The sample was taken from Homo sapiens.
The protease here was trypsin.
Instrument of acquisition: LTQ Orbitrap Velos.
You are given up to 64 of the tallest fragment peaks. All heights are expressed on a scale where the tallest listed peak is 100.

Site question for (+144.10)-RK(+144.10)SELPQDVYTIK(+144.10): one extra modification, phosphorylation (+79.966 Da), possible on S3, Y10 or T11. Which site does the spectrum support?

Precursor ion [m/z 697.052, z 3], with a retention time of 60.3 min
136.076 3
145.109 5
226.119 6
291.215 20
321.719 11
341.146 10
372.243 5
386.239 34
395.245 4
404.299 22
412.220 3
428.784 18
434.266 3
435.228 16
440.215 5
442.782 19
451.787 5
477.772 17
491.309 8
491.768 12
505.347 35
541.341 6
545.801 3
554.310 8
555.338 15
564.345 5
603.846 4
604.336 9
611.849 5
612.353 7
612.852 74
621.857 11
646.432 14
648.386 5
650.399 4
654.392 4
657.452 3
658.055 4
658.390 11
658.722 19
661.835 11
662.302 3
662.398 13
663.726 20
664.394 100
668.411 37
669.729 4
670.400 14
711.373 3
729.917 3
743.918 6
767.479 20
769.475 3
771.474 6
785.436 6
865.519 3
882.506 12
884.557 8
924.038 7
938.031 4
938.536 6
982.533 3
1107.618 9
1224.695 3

Site assignment: S3 ((+144.10)-RK(+144.10)S(+79.97)ELPQDVYTIK(+144.10)). Looking at b4++ at 435.228, y4 at 668.411 and y5 at 767.479, the match is with S3, not with Y10. The observation of y3 at 505.347, y4 at 668.411 and y5 at 767.479 is consistent with S3 and inconsistent with T11.

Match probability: 0.99
Annotation:
- imm(Y), 136.076
- tag ion, 145.109
- int PQ, 226.119
- y1, 291.215
- b3-H3PO4++, 321.719
- int PQD, 341.146
- b4-H3PO4++, 386.239
- y2, 404.299
- b4++, 435.228
- int PQDV, 440.215
- b5-H3PO4++, 442.782
- b6-H3PO4++, 491.309
- b5++, 491.768
- y3, 505.347
- y8-NH3++, 545.801
- y8++, 554.310
- b7-H3PO4++, 555.338
- b8-H3PO4++, 612.852
- y4-H2O, 650.399
- b8++, 661.835
- prec-H3PO4+++, 664.394
- y4, 668.411
- b9++, 711.373
- b10-H3PO4++, 743.918
- y5, 767.479
- b4-H3PO4, 771.474
- y6, 882.506
- b5-H3PO4, 884.557
- b5, 982.533
- y8, 1107.618
- b8-H3PO4, 1224.695